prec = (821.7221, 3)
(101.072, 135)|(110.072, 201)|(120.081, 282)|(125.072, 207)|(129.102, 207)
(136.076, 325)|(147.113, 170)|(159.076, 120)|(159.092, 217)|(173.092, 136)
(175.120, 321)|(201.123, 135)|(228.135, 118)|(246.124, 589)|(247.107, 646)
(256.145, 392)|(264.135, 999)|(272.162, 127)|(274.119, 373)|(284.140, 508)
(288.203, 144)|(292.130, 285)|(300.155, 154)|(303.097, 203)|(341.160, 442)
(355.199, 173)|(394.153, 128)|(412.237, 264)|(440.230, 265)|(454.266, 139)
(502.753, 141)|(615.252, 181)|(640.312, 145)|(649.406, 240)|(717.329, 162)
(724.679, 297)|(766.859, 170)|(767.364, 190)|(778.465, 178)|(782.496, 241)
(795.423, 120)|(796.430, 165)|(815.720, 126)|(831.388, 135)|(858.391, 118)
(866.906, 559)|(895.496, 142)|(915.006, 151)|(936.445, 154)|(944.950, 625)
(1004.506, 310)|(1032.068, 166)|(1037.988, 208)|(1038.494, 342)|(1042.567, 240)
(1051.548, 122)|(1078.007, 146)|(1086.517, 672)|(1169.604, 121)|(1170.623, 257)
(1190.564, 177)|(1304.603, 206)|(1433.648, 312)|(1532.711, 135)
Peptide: QYPWGVAEVENGEHCDFTILR
Assignment confidence: 99%
PTMs: none; Molecular formula: C110H159N29O34S; Error: +4.9 ppm; Share of listed intensity explained: 68%; Backbone bonds with an ion: 13 of 20; Protein match: Septin-7 (SEPTIN7, Q16181); Location: 266-286; Protein's organism: Homo sapiens; Observed mass: 2462.144 Da; Order not shown by the fragments: Q1-Y2, G5-V6, G12-E13, H14-D16, F17-I19
Ion assignments: 264.135: a2, 1086.517: y19²⁺, 944.950: y17²⁺, 866.906: y15²⁺, 284.140: int(PW), 341.160: int(PWG), 256.145: int(PW-CO), 274.119: b2-H2O, 1038.494: y18²⁺ 13C, 136.076: immonium Y, 175.120: y1, 1433.648: y12, 1004.506: y8, 724.679: y19³⁺, 292.130: b2, 120.081: immonium F, 440.230: int(PWGV), 649.406: y5, 159.092: immonium W, 1037.988: y18²⁺, 1304.603: y11, 110.072: immonium H, 767.364: y13²⁺ 13C, 615.252: b5-NH3, 1190.564: y10, 766.859: y13²⁺, 717.329: y12²⁺, 300.155: int(VAE), 936.445: y17-NH3²⁺, 1078.007: y19-NH3²⁺, 640.312: int(PWGVAE), 288.203: y2, 502.753: y8²⁺, 831.388: y14²⁺, 101.072: a1, 1532.711: y13, 815.720: parent-H2O³⁺, 858.391: y15-NH3²⁺, 228.135: int(GVA)

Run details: Sample: Homo sapiens. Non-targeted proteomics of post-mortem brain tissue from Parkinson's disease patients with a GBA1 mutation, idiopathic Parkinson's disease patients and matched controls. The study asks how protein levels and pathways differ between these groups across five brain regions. The sample: material: brain tissue; clinical group: idiopathic Parkinson's disease. Digestion protease: trypsin. These are HCD spectra acquired on Q Exactive HF.